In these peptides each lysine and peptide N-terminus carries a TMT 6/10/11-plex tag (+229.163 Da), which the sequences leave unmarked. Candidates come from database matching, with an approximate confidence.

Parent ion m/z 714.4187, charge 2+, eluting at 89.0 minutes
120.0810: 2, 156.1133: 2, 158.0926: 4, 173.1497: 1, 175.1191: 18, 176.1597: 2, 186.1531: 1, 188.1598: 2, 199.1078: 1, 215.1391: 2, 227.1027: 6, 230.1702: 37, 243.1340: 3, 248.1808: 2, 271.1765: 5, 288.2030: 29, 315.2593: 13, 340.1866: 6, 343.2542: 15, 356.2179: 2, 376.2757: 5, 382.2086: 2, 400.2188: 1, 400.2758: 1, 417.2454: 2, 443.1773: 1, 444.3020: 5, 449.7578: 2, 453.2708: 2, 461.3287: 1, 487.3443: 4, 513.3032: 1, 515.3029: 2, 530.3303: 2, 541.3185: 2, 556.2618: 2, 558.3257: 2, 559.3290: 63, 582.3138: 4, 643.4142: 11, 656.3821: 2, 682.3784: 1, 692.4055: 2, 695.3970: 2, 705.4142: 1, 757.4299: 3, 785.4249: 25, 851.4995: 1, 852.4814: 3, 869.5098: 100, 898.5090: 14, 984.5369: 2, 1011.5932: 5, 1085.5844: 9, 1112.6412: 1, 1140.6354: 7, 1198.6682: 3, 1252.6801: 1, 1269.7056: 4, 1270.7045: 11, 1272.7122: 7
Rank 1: ITDPEILELR (confidence 99%)
Modified residues: only the fixed ones
Error: -0.4 ppm
Explained intensity: 87%
Cleavages seen: 9 of 9
Ions assigned: y1 +R at 175.1191, y2 +L at 288.2030, y3 +E at 417.2454, y4 +L at 530.3303, y5 +I at 643.4142, y7 +PE at 869.5098, y8 +D at 984.5369, y9 +T at 1085.5844, b1 +I at 343.2542, b2 +T at 444.3020, b3 +D at 559.3290, b4 +P at 656.3821, b5 +E at 785.4249, b6 +I at 898.5090, b7 +L at 1011.5932, b8 +E at 1140.6354, y1-NH3 at 158.0926, y2-NH3 at 271.1765, y3-NH3 at 400.2188, y4-NH3 at 513.3032, y7-H2O at 851.4995, y7-NH3 at 852.4814, b3-H2O at 541.3185, a1 at 315.2593, a5 at 757.4299, a8 at 1112.6412, prec-H2O++ at 705.4142, internal PE-CO at 199.1078, internal EI-CO at 215.1391, internal PE at 227.1027, internal EI at 243.1340, internal PEI at 340.1866, internal EIL at 356.2179, internal TDPE at 443.1773, internal PEIL at 453.2708, internal PEILE at 582.3138, internal PEILEL at 695.3970, tag ion at 230.1702

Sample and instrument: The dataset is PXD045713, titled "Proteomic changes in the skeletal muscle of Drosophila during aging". Sample from Drosophila melanogaster. The sample: run type: fraction series; strain: w1118; material: thorax (skeletal muscle), male; mixed conditions: age 1 week and 8 weeks; fraction: 13. The peptides result from digestion with trypsin. Note that the data were acquired on Orbitrap Fusion with HCD fragmentation.